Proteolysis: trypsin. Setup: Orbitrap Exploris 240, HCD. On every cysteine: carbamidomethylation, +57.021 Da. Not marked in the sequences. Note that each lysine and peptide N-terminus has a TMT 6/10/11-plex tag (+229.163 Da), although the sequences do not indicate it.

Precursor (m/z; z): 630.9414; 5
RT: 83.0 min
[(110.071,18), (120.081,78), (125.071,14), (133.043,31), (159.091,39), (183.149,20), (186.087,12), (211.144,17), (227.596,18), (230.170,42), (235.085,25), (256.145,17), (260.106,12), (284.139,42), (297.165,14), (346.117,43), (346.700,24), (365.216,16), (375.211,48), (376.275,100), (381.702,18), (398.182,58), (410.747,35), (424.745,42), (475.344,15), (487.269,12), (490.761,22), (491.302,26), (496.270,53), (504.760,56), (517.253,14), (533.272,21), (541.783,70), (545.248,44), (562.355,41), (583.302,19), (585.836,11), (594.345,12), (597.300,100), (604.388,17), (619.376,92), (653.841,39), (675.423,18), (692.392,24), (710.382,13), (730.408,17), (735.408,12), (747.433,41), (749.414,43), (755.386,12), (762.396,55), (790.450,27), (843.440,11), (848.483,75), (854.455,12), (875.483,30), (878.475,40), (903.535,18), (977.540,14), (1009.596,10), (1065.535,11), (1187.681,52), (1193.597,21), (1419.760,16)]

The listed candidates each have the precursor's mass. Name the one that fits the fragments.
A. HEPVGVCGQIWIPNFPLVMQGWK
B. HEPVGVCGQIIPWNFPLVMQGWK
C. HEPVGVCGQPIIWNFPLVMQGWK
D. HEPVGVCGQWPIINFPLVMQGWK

B, sequence HEPVGVCGQIIPWNFPLVMQGWK. Tally of matched b and y ions: 22 for A, 24 for B, 21 for C and 21 for D.

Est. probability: 0.99
What each peak is:
| m/z | ion |
|---|---|
| 110.071 | immonium H |
| 120.081 | immonium F |
| 133.043 | immonium C(cam) |
| 159.091 | immonium W |
| 183.149 | internal IP-CO |
| 186.087 | internal GQ |
| 211.144 | internal IP |
| 230.170 | cleaved tag |
| 256.145 | internal PW-CO |
| 260.106 | internal VC |
| 284.139 | internal PW |
| 297.165 | b3 2+ |
| 346.117 | internal CGQ |
| 346.700 | b4 2+ |
| 375.211 | b5 2+ |
| 376.275 | y1 |
| 398.182 | internal PWN |
| 424.745 | b6 2+ |
| 496.270 | b2 |
| 504.760 | b7 2+ |
| 533.272 | b8 2+ |
| 545.248 | internal PWNF |
| 562.355 | y2 |
| 585.836 | y8-NH3 2+ |
| 594.345 | y8 2+ |
| 597.300 | b9 2+ |
| 619.376 | y3 |
| 653.841 | b10 2+ |
| 692.392 | b4 |
| 710.382 | b11 2+ |
| 730.408 | y4-NH3 |
| 747.433 | y4 |
| 749.414 | b5 |
| 755.386 | internal PWNFPL |
| 843.440 | b13-NH3 2+ |
| 848.483 | b6 |
| 878.475 | y5 |
| 977.540 | y6 |
| 1065.535 | b8 |
| 1187.681 | y8 |
| 1193.597 | b9 |
| 1419.760 | b11 |